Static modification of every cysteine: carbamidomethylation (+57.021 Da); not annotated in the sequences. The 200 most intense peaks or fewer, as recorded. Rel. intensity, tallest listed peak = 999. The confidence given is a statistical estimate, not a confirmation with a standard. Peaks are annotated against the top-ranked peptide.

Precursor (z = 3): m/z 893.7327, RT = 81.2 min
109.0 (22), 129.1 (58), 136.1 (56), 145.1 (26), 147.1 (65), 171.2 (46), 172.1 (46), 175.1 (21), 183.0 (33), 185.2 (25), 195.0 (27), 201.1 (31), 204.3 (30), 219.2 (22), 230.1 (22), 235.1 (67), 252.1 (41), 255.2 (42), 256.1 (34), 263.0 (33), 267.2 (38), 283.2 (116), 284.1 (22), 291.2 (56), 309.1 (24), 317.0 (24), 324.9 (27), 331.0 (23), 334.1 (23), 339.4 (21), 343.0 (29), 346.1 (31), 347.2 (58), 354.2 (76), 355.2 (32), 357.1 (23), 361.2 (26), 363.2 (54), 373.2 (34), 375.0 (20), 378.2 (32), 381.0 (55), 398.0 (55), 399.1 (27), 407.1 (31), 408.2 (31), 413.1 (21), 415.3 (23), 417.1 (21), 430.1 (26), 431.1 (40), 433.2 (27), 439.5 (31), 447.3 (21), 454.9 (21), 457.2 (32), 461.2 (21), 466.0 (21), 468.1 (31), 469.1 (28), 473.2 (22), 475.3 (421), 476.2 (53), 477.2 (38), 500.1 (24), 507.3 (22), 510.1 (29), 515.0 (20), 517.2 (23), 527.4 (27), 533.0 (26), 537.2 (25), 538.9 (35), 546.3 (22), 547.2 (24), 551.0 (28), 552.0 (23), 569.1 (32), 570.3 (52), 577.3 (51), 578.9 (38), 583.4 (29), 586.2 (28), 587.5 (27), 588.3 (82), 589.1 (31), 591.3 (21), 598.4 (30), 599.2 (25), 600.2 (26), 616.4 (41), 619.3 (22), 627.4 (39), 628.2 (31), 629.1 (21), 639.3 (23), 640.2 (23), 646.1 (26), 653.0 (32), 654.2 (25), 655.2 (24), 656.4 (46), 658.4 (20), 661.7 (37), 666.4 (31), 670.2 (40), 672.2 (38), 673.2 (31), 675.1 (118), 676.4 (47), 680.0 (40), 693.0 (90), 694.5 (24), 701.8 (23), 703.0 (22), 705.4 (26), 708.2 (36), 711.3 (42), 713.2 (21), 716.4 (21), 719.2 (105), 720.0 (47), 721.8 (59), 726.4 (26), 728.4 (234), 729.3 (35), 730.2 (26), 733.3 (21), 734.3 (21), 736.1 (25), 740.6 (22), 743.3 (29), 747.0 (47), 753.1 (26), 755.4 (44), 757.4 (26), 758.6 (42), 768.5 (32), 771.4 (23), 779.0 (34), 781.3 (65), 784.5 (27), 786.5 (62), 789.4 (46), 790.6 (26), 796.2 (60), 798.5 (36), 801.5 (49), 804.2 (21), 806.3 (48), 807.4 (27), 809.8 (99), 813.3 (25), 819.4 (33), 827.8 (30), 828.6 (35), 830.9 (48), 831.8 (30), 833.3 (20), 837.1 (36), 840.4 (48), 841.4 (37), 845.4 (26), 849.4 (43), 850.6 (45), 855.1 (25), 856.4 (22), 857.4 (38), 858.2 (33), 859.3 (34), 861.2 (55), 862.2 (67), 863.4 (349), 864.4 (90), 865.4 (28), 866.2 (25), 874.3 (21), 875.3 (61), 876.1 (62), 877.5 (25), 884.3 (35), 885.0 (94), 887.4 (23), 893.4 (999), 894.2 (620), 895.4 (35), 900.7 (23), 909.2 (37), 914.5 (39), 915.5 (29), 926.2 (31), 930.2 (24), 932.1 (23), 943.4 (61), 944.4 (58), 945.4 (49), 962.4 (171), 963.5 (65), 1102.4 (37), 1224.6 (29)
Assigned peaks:
147.1	y1
291.2	y3
378.2	y4
475.3	y5
588.3	y6
806.3	y8
863.4	y9
962.4	y10
1224.6	y12
252.1	b2
381.0	b3
468.1	b4
670.2	b6
1102.4	b10
693.0	b13²⁺
728.4	b14²⁺
809.8	b15²⁺
859.3	b16²⁺
129.1	y1-H2O
457.2	y5-H2O
570.3	y6-H2O
136.1	imm(Y)
476.2	y5 M+1
589.1	y6 M+1
807.4	y8 M+1
864.4	y9 M+1
963.5	y10 M+1
Suggested sequence: NHESDSSTEDPGQAYVVGMSLPSSGK
Reliability: high
PTMs: none; Mass error: -0.1 ppm; Explained intensity: 24%; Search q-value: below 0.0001; Protein match: Tyrosine-protein phosphatase non-receptor type 13 (Ptpn13, Q64512); Residues: 1030-1055; Protein's organism: Mus musculus

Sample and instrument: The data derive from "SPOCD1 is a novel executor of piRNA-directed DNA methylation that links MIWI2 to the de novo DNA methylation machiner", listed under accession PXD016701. The origin of the sample is Mus musculus. Experimental condition: material: foetal testis; time: embryonic day 16.5; genotype: wild type; treatment: benzonase; extract: anti-HA immunoprecipitation. The proteins underwent trypsin digestion. Instrument = Orbitrap Fusion Lumos; fragmentation = HCD. The fragment scans are low resolution (about ±0.5 m/z).